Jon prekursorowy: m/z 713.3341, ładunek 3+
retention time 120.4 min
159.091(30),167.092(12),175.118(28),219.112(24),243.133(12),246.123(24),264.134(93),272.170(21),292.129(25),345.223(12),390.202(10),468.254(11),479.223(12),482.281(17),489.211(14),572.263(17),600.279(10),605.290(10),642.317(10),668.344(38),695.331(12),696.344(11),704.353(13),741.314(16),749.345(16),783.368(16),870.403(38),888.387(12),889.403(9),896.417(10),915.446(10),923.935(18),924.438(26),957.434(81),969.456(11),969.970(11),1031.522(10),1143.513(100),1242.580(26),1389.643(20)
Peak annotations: y10+ = 1143.513, a2+ = 264.134, y9+ = 957.434, y8+ = 870.403, y6+ = 668.344, Imm-W = 159.091, y1+ = 175.118, y11+ = 1242.580, y17++ isotope = 924.438, b2+ = 292.129, y12+ = 1389.643, y17++ = 923.935, y10++ = 572.263, y4+ = 482.281, y7+ = 783.368, b7+ = 749.345, b5-H2O+ = 489.211, y3+ = 345.223, int(LE) = 243.133, y12++ = 695.331, b16-H2O++ = 888.387, y9++ = 479.223, int(LEF) = 390.202, b8+ = 896.417
Candidates: {"(+57.02)-SFGSALEFVWSSDGEHAVR": "likely"}
Measured neutral mass: 2136.980 Da

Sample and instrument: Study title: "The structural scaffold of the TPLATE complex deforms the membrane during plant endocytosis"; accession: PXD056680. The sample derives from Arabidopsis thaliana. Protease: trypsin.